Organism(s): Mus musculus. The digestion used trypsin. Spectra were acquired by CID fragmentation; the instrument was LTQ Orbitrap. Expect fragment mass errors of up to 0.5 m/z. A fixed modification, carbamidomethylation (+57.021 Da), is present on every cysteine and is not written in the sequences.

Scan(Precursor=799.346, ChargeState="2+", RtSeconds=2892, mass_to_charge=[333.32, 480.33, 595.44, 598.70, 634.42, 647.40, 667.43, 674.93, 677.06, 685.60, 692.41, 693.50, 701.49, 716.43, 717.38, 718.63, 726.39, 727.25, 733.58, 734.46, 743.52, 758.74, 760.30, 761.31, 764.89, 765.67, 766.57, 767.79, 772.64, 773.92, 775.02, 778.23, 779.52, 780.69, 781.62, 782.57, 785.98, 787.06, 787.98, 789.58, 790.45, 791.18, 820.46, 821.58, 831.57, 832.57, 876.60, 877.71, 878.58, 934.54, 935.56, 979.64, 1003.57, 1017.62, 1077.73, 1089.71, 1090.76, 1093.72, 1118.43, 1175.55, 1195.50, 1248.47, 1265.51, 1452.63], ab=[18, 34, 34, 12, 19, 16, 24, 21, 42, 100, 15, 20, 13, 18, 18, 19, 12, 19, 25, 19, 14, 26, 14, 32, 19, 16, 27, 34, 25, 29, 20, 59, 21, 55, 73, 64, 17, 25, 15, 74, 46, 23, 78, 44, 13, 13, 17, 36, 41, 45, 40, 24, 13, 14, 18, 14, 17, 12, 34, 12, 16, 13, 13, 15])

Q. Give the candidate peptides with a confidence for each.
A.
1. IDSSNM(+15.99)NPQDFWK (prob. 0.90)

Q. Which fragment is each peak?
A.
333.32 → y2
480.33 → y3
595.44 → y4
647.40 → b6-NH3
685.60 → y11++
760.30 → b7-H2O
778.23 → b7
820.46 → y6
821.58 → y6 isotope
934.54 → y7
1003.57 → b9
1118.43 → b10
1195.50 → y9
1248.47 → b11-NH3
1265.51 → b11

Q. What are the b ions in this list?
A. b7, b9, b10 and b11.